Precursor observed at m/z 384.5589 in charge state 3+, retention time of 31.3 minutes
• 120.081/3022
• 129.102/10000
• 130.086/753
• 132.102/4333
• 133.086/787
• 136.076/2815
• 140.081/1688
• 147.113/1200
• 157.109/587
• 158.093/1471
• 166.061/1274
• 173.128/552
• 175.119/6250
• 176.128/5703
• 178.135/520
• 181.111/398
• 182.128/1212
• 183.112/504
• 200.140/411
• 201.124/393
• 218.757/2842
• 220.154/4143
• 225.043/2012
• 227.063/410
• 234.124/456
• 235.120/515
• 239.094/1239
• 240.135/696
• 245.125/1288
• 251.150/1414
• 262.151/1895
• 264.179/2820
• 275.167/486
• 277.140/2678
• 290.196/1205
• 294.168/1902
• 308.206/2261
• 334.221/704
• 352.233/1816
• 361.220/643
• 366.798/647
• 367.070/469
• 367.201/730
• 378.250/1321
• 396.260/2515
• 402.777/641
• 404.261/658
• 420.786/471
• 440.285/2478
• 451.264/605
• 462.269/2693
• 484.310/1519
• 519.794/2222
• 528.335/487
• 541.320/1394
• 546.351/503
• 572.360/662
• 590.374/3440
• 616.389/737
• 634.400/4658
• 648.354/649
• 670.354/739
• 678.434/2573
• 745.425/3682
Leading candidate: IHRPSVTVSR
Match probability: 99%
Mods: none | Chemical formula: C49H86N18O14 | Precursor mass error: -1.9 ppm | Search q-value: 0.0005 | Stretches of unproven order: P4-V6
Ions assigned: y1 (175.119); y7 (745.425); y4 (462.269); y9^2+ (519.794); y2 (262.151); y1-NH3 (158.093); b2 (251.150); y2-NH3 (245.125); y3 (361.220); y8^2+ (451.264); y1-H2O (157.109); y3^2+ (181.111)

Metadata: The digesting enzyme was trypsin. Data were collected with HCD fragmentation on Q Exactive.